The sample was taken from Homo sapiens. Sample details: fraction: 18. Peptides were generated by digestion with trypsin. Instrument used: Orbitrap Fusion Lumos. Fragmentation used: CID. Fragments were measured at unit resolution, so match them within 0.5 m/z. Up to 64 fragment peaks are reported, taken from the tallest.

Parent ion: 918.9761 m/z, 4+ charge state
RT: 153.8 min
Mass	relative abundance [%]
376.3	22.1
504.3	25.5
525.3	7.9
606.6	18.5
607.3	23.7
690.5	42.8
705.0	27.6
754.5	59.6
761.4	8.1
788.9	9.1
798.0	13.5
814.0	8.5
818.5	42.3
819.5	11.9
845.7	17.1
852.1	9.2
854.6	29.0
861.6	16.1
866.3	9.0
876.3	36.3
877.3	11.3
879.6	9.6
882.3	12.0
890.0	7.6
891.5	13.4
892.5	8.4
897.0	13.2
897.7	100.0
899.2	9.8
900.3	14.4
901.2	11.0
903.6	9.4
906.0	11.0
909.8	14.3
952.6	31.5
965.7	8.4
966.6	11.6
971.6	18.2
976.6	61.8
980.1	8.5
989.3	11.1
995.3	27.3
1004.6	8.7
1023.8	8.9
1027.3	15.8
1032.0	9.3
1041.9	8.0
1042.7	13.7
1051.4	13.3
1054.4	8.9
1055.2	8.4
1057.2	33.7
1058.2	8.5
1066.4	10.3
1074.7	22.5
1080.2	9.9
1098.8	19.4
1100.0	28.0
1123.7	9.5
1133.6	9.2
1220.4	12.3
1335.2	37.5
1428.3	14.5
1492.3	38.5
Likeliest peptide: (tmt)-SFIK(tmt)DYPVVSIEDPFDQDDWGAWQK(tmt)
Estimated probability: 99%
Molecular formula: C163[13C]12H253N34[15N]3O49
Theoretical neutral mass: 3671.8756 Da
Share of listed intensity explained: 41%
Bonds covered: 14 of 24
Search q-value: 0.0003
Protein's organism: Homo sapiens
Residues whose order the peaks leave open: S1-D5, Y6-V8, E12-D13, P14-F15, D16-Q17
Matched peaks:
376.3 y(1)
504.3 y(2)
525.3 b(5)++
690.5 y(3)
705.0 b(8)++
754.5 b(9)++
761.4 y(4)
798.0 b(10)++
818.5 y(5)
819.5 y(5) 13C
854.6 b(11)++
861.6 y(12)++
976.6 b(13)++
1004.6 y(6)
1098.8 b(15)++
1220.4 b(17)++
1335.2 b(19)++
1428.3 b(20)++
1492.3 b(22)++